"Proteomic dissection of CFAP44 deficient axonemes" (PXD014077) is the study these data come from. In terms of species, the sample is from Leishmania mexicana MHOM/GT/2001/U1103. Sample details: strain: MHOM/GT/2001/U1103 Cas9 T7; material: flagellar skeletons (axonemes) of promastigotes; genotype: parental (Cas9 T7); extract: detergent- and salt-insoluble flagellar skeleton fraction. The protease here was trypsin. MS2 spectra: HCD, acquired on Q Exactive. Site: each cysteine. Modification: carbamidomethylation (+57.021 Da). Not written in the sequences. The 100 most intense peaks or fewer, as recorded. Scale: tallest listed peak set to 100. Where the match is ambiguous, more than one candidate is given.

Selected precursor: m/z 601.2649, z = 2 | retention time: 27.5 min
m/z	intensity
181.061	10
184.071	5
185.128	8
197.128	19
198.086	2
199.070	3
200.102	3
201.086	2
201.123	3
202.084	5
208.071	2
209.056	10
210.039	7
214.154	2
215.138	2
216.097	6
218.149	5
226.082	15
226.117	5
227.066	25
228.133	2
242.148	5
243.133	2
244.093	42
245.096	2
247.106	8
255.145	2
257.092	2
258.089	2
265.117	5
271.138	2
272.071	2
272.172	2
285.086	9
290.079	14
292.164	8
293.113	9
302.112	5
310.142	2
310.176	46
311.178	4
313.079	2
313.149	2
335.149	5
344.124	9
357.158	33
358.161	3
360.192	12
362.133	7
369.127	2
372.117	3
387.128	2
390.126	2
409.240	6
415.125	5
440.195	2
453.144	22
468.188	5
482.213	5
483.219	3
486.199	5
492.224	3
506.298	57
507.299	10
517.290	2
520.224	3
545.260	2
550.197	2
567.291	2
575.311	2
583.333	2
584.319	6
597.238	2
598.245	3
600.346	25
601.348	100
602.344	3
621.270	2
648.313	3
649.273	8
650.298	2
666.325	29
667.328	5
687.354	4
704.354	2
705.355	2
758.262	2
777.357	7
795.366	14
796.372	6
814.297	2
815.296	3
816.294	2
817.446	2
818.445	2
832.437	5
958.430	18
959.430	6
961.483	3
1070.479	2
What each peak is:
310.18 → y2 +YK
409.24 → y3 +V
506.30 → y4 +P
666.33 → y5 +C
795.37 → y6 +E
958.43 → y7 +Y
244.09 → b2 +DQ
292.16 → y2-H2O
777.36 → y6-H2O
226.08 → b2-H2O
227.07 → b2-NH3
390.13 → b3-NH3
216.10 → a2
197.13 → PV internal
258.09 → CP internal
265.12 → YE-CO internal
272.07 → EC-H2O internal
290.08 → EC internal
293.11 → YE internal
357.16 → CPV internal
360.19 → PVY internal
453.14 → YEC internal
486.20 → ECPV internal
520.22 → CPVY internal
550.20 → YECP internal
245.10 → b2 isotope
311.18 → y2 isotope
358.16 → CPV internal isotope
507.30 → y4 isotope
667.33 → y5 isotope
796.37 → y6 isotope
959.43 → y7 isotope
Proposed sequence: DQYECPVYK (confident, 99%)
Modified residues: only the fixed ones | Molecular formula: C53H76N12O18S | Calculated monoisotopic mass: 1200.5121 Da | Precursor error: +2.6 ppm | Matched intensity: 55% | Backbone bonds with an ion: 6 of 8 | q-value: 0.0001 | Taxon: Leishmania mexicana | Precursor neutral mass: 1200.515 Da